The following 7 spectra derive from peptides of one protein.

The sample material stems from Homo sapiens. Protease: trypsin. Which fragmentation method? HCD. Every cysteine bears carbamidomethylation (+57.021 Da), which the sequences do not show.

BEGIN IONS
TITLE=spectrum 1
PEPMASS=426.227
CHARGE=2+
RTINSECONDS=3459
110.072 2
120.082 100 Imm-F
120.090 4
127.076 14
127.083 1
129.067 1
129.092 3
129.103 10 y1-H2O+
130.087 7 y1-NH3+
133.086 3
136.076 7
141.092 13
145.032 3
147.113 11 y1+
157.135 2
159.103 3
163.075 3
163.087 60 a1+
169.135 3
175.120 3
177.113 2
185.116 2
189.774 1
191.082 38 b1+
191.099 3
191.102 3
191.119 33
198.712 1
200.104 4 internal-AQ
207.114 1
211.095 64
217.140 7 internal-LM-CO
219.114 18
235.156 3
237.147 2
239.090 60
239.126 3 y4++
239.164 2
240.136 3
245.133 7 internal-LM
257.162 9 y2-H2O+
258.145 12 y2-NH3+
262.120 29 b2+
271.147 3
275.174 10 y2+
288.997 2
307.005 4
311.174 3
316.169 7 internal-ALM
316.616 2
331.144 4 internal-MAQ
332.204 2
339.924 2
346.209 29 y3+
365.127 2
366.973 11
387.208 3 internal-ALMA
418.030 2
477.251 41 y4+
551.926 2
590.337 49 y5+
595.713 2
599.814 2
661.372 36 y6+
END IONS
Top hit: [Carbamyl]-FALMAQK, high

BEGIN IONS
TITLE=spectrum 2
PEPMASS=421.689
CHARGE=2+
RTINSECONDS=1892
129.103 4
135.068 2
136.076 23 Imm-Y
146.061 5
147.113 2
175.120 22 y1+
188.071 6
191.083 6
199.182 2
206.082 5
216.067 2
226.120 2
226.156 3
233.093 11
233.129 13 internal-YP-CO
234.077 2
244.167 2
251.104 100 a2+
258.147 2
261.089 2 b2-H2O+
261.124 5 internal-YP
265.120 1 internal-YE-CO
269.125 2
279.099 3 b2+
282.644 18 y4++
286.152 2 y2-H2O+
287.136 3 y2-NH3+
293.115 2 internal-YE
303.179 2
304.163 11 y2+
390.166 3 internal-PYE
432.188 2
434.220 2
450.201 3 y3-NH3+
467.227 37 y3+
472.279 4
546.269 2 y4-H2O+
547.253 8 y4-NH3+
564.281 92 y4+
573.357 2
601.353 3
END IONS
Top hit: DYPYER, fairly high

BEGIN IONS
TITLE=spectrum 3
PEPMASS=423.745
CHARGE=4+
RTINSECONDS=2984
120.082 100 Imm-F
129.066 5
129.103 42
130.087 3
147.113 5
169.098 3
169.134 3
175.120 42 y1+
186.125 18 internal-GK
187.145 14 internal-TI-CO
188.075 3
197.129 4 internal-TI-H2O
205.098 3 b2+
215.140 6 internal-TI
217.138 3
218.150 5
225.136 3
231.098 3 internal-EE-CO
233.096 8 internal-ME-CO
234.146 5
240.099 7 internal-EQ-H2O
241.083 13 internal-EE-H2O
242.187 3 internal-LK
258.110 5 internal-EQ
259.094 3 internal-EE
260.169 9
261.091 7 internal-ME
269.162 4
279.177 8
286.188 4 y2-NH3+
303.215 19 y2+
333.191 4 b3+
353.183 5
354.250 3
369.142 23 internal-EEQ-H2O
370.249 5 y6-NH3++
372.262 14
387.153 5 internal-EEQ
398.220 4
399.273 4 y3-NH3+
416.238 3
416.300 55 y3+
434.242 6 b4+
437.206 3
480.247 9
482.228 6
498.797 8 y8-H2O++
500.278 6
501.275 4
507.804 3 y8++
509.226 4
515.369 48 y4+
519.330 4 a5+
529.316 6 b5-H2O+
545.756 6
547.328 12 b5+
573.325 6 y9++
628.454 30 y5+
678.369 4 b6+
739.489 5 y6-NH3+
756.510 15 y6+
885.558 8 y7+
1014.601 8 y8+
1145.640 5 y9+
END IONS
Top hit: FGKTIMEEQLVLKR, high

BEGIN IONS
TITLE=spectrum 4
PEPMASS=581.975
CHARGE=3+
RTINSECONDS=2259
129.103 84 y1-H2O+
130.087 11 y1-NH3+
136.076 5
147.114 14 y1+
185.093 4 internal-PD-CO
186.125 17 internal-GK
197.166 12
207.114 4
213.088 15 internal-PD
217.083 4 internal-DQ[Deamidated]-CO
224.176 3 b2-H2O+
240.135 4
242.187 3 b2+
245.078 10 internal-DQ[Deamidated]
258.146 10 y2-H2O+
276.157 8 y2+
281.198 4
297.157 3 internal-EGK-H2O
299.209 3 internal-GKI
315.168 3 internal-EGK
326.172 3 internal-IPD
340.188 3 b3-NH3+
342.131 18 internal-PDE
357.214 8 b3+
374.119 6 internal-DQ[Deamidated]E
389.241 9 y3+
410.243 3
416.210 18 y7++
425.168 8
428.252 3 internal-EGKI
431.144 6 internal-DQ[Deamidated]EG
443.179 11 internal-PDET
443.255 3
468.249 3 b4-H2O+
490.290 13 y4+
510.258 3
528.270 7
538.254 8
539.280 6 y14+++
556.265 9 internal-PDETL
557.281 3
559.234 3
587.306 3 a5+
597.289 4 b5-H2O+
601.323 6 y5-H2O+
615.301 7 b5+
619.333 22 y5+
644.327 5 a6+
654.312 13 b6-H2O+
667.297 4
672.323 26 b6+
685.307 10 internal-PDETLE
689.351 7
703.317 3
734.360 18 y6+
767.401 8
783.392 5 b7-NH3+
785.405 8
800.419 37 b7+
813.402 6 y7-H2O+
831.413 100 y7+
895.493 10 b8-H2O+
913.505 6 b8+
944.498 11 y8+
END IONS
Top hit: KIDQ[Deamidated]EGKIPDETLEK, high

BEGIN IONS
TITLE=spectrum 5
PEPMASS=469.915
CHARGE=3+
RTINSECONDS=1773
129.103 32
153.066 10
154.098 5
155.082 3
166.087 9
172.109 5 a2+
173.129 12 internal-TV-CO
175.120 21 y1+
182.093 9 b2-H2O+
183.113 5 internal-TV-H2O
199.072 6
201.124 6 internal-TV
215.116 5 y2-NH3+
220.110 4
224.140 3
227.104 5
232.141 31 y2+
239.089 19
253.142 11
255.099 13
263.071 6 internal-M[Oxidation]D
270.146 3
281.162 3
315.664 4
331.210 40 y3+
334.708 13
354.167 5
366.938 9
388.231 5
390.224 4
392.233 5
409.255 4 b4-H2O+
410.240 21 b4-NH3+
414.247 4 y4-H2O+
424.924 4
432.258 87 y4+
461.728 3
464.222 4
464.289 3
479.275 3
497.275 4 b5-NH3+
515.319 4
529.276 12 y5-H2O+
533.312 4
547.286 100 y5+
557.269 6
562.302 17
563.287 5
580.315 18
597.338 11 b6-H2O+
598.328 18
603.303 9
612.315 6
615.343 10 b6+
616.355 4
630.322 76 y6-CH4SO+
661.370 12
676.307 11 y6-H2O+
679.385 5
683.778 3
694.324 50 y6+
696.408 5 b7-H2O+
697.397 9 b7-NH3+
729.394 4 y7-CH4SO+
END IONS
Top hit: QAKVSTVM[Oxidation]DTVGR, high

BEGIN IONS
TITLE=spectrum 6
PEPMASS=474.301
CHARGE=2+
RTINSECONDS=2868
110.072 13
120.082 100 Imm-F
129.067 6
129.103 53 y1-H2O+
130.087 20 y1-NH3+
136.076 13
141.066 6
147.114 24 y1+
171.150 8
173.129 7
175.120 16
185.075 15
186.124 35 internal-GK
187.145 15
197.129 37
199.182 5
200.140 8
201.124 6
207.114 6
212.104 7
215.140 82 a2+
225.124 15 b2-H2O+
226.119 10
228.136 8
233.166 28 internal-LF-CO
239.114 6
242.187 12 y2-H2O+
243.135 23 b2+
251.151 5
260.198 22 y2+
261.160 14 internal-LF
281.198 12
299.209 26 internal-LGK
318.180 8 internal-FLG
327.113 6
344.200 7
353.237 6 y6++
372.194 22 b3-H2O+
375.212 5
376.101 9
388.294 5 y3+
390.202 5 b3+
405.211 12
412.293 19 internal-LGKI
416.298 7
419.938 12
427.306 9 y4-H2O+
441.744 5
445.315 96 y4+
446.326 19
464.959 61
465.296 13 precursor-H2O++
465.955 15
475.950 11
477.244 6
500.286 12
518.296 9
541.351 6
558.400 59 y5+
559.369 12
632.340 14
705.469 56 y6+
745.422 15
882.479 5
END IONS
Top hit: ELFLGKIK, high

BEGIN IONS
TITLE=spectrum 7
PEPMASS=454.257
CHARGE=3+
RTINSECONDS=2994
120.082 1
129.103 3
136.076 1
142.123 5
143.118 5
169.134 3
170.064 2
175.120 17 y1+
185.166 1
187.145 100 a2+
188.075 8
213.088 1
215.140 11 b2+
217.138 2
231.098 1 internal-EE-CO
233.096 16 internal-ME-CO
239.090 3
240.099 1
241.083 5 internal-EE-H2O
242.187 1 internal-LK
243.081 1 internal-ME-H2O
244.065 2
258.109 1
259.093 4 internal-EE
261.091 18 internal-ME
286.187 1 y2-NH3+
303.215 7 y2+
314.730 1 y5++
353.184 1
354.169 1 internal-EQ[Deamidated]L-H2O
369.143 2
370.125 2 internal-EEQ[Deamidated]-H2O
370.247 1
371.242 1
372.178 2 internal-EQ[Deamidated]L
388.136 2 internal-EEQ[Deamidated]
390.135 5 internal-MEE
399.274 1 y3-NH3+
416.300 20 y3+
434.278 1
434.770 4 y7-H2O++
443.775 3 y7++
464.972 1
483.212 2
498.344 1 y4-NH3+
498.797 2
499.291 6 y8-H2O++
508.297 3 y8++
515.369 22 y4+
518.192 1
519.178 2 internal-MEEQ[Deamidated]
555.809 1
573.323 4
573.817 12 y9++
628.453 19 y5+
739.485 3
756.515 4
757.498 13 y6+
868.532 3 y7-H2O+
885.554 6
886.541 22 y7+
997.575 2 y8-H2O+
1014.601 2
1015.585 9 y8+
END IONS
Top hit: TIMEEQ[Deamidated]LVLKR, high

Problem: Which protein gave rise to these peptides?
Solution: Complex I assembly factor ACAD9, mitochondrial (ACAD9, Q9H845).

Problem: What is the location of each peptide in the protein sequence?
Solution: ELFLGKIK (42-49), KIDQEGKIPDETLEK (86-100), FALMAQK (346-352), DYPYER (409-414), QAKVSTVMDTVGR (457-469), FGKTIMEEQLVLKR (519-532), TIMEEQLVLKR (522-532).

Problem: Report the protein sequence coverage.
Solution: 10% (63 of 621 residues).